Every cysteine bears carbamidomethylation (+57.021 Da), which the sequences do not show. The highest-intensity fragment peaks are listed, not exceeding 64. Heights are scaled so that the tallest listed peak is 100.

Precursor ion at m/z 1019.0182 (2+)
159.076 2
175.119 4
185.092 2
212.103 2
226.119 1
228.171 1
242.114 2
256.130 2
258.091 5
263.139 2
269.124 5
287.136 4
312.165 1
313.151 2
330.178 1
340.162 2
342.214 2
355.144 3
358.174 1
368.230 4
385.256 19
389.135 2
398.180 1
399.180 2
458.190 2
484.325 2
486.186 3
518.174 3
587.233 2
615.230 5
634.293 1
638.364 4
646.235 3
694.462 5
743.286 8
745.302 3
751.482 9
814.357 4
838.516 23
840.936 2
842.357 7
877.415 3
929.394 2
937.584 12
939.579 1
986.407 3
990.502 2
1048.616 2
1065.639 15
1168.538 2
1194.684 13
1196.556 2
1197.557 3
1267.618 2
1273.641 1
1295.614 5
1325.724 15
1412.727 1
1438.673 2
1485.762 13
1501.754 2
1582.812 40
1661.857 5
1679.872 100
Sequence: SAAGAPPCMEQVSGPLVPLR
Match confidence: 0.99
PTMs: only the fixed ones
Formula: C87H145N25O27S2
Matched intensity: 83%
Bonds covered: 15 of 19
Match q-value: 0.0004
Protein match: Tektin (g.23911, A0A1B6GN08)
Residues: 15-34
Specificity: one end was not made by the enzyme
Fragment assignments: 1679.872 y_15, 1582.812 y_14, 838.516 y_8, 385.256 y_3, 1065.639 y_10, 1325.724 y_12, 1485.762 y_13, 1194.684 y_11, 937.584 y_9, 751.482 y_7, 743.286 internal PPCMEQ, 694.462 y_6, 615.230 internal PPCME, 1661.857 y_15-H2O, 269.124 b_4-H2O, 258.091 internal PC, 368.230 y_3-NH3, 175.119 y_1, 287.136 b_4, 355.144 internal PPC, 745.302 internal PCMEQV, 646.235 internal PCMEQ, 518.174 internal PCME, 486.186 internal PPCM, 212.103 b_3-H2O, 484.325 y_4, 1048.616 y_10-NH3, 159.076 b_2, 340.162 b_5-H2O, 242.114 internal SGP, 358.174 b_5, 226.119 internal GAP, 330.178 a_5

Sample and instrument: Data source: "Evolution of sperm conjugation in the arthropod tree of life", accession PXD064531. Sample conditions: organism: Cuerna striata; material: spermatostyles (pooled from several males); extract: SDS-PAGE gel slice, in-gel tryptic digest; fraction: gel slice 3. The enzyme used for digestion was trypsin. Note that the instrument was Orbitrap Fusion Lumos.